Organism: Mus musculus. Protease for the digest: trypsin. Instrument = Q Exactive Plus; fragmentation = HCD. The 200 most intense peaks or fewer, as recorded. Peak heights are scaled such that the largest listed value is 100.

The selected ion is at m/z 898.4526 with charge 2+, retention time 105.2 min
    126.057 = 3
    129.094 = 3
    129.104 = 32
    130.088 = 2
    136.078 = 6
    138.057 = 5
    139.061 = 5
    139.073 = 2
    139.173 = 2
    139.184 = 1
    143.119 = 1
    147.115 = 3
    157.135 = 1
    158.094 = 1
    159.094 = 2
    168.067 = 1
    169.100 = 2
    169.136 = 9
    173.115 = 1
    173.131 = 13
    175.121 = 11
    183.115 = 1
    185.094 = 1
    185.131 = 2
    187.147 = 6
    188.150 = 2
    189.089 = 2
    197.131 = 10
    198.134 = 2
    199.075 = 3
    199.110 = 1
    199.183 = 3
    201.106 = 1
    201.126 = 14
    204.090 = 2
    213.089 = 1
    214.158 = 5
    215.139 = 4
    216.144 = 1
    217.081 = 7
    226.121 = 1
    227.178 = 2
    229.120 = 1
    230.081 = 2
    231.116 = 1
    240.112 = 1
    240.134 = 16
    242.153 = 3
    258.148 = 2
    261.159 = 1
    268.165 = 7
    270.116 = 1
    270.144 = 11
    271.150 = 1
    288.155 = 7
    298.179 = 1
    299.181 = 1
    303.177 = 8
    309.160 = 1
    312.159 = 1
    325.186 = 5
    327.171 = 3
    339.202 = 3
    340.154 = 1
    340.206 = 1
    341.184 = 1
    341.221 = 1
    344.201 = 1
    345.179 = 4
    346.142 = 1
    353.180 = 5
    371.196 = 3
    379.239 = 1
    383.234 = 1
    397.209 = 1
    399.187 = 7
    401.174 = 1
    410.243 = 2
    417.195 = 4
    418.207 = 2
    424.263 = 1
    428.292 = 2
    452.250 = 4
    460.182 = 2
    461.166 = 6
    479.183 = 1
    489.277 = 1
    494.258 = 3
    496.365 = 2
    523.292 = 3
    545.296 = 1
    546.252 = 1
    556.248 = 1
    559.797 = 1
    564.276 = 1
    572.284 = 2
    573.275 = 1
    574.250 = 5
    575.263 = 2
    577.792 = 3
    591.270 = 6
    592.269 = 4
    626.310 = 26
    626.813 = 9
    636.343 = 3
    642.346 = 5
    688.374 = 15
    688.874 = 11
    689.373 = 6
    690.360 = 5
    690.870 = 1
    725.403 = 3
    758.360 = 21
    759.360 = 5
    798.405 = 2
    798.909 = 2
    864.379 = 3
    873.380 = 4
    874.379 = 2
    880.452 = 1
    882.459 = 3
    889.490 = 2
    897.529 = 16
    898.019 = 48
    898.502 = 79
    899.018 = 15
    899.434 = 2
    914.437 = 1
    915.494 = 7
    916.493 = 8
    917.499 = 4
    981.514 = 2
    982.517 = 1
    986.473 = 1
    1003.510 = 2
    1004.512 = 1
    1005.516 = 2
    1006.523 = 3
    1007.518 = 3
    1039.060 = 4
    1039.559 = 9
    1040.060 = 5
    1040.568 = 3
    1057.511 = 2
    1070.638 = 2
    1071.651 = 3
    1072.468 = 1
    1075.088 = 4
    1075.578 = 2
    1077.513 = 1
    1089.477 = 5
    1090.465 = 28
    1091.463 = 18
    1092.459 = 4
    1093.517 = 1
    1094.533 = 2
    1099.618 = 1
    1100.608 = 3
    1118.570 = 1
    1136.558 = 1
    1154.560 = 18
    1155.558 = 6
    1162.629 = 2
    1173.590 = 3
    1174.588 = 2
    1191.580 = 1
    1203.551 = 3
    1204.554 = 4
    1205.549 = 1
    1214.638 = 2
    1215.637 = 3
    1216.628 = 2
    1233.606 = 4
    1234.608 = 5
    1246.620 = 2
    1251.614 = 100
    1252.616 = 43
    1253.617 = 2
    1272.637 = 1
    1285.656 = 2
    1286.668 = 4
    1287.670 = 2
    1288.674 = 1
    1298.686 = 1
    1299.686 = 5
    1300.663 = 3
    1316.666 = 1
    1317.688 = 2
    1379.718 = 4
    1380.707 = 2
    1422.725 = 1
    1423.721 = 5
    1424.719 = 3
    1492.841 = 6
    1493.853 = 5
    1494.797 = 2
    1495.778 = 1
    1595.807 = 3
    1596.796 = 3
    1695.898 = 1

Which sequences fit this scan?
{"SLSEKPPAIDWAYYR": "secure"}

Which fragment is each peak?
immonium Y (136.078), y1-NH3 (158.094), immonium W (159.094), a2 (173.131), y1 (175.121), b2-H2O (183.115), int SE-CO (189.089), b2 (201.126), int SE (217.081), int ID (229.120), b3-H2O (270.144), b3-H2O isotope (271.150), b3 (288.155), int SEK (345.179), b8-NH3 2+ (397.209), b4-H2O (399.187), b4 (417.195), int EKPP (452.250), int PPAID (494.258), b5 (545.296), y4 (572.284), y9 2+ (577.792), y10 2+ (626.310), y10 2+ isotope (626.813), b6 (642.346), y11 2+ (690.360), y5 (758.360), y5 isotope (759.360), y13 2+ (798.405), y13 2+ isotope (798.909), y6 (873.380), y6 isotope (874.379), y7 (986.473), y8 (1057.511), y9-H2O (1136.558), y9 (1154.560), y9 isotope (1155.558), y10-H2O (1233.606), y10-NH3 (1234.608), y10 (1251.614), y10 isotope (1252.616), y10 2nd isotope (1253.617), y11 (1379.718), y13 (1595.807)